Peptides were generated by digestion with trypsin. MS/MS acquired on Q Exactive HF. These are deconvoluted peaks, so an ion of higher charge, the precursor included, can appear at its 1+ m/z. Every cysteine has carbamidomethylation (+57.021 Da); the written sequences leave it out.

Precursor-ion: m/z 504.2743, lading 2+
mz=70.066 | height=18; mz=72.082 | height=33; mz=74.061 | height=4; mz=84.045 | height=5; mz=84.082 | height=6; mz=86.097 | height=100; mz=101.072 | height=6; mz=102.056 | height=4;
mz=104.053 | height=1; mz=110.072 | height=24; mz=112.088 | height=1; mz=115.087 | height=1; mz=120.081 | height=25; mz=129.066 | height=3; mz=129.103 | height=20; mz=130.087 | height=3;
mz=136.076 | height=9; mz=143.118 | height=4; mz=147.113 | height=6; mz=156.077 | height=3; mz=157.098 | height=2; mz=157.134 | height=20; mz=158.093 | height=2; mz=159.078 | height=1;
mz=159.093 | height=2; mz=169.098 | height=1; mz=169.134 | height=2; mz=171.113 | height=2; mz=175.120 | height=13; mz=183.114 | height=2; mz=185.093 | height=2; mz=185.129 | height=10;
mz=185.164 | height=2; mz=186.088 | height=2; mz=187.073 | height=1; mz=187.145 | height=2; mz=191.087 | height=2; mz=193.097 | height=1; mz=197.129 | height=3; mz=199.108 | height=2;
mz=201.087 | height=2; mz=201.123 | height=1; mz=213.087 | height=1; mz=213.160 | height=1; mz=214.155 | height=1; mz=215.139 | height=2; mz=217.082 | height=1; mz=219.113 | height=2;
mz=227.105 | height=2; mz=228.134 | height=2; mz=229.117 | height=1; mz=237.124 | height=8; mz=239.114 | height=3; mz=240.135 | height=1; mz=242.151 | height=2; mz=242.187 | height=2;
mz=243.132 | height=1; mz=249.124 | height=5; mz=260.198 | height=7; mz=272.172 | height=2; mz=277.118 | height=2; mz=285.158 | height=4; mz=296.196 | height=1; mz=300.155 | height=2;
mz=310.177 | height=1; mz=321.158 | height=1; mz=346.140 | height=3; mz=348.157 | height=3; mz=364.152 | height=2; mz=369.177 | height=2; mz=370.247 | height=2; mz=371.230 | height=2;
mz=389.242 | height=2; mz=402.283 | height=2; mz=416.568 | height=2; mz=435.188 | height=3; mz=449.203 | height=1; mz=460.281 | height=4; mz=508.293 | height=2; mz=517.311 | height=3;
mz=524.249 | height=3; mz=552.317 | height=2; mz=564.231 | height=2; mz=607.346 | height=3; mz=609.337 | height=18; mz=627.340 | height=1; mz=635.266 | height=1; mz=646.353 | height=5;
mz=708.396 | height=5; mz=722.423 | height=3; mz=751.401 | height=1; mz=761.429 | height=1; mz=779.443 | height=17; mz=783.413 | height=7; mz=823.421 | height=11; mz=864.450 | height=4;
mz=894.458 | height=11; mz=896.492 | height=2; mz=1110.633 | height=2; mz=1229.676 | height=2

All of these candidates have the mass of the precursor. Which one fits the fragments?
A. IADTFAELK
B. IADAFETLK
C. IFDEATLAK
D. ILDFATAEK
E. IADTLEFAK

Option: A; peptide: IADTFAELK.

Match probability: 99%
Fragment annotation:
mz,ion
147.113,y1
260.198,y2
389.242,y3
460.281,y4
607.346,y5
708.396,y6
823.421,y7
894.458,y8
185.129,b2
300.155,b3
129.103,y1-H2O
130.087,y1-NH3
242.187,y2-H2O
371.230,y3-H2O
157.134,a2
346.140,int DTF-H2O
348.157,int FAE
364.152,int DTF
435.188,int ADTF
449.203,int TFAE
74.061,immonium T
84.045,immonium E-H2O
84.082,immonium K-NH3
86.097,immonium L/I
102.056,immonium E
120.081,immonium F